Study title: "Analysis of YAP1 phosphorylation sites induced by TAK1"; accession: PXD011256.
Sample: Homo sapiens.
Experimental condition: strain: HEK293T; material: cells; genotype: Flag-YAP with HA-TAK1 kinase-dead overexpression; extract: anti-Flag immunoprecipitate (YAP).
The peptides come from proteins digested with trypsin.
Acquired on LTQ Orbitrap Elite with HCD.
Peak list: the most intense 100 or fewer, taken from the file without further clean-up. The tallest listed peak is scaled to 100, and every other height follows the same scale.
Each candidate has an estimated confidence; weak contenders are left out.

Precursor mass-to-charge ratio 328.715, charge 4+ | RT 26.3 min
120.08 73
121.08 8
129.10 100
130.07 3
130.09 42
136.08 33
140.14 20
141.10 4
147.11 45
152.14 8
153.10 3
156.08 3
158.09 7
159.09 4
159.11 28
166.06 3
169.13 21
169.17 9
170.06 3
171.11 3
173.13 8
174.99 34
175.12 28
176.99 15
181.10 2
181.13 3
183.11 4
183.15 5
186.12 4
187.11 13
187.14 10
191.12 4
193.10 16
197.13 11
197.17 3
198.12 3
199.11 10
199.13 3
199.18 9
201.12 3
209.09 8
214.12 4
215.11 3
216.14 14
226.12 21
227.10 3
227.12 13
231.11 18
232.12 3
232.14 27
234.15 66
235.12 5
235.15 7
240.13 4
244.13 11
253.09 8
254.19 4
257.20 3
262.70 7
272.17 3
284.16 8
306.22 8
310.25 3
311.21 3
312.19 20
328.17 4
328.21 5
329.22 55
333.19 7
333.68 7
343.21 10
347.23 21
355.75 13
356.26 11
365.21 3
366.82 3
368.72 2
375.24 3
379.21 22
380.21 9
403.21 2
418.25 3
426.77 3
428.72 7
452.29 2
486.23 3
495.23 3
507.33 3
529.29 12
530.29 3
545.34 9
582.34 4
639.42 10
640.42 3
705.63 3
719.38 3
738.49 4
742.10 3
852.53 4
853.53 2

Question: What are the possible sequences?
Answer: KKVPVSVNLLSK
Confidence: secure
Alternatives: none close

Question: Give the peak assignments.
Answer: 129.10 is b2++ | 130.09 is y1-NH3 | 147.11 is y1 | 216.14 is y2-H2O | 234.15 is y2 | 235.15 is y2 13C | 257.20 is b2 | 311.21 is b6-H2O++ | 329.22 is y3-H2O | 347.23 is y3 | 356.26 is b3 | 426.77 is b8++ | 639.42 is b6 | 640.42 is b6 13C | 738.49 is b7 | 852.53 is b8 | 853.53 is b8 13C

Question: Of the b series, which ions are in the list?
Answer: b2, b3, b6, b7 and b8.